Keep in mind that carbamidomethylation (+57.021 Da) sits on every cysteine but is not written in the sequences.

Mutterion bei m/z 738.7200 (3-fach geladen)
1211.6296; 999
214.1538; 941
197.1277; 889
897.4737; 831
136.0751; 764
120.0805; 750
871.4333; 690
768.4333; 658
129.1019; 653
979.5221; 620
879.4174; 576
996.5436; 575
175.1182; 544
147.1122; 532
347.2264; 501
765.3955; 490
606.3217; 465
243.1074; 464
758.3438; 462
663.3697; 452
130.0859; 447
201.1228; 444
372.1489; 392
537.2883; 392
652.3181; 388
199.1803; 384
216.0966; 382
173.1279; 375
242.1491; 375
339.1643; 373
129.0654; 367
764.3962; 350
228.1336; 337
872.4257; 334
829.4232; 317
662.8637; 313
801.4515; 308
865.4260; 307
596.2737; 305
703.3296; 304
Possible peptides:
  QINQEYLISQVEGHQVSLK as its M+1 isotope [good]
Modified residues: none | Elemental formula: C97H157N27O32 | Theoretical neutral mass: 2212.1488 Da | Protein: EKC/KEOPS complex subunit TPRKB (TPRKB, Q9Y3C4) | Protein positions: 116-134
Fragment matches: 147.1122: y1 | 347.2264: y3 | 768.4333: y7 | 897.4737: y8 | 996.5436: y9 | 1211.6296: y11 | 606.3217: y11^2 | 662.8637: y12^2 | 242.1491: b2 | 129.1019: y1-H2O | 130.0859: y1-NH3 | 979.5221: y9-NH3 | 339.1643: b3-NH3 | 596.2737: b5-NH3 | 758.3438: b6-H2O | 871.4333: b7-H2O | 214.1538: a2 | 173.1279: internal IS-CO | 201.1228: internal IS | 216.0966: internal SQ | 228.1336: internal IN | 243.1074: internal NQ | 372.1489: internal NQE | 136.0751: imm Y | 663.3697: y12^2 M+1

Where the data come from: Sample source (organism): Homo sapiens. Experimental condition: run type: fraction series; strain: HEK293; material: cells; dose: 1 mg peptide; fraction: 03. Proteins were subjected to digestion with trypsin. Precursor fragmentation: HCD.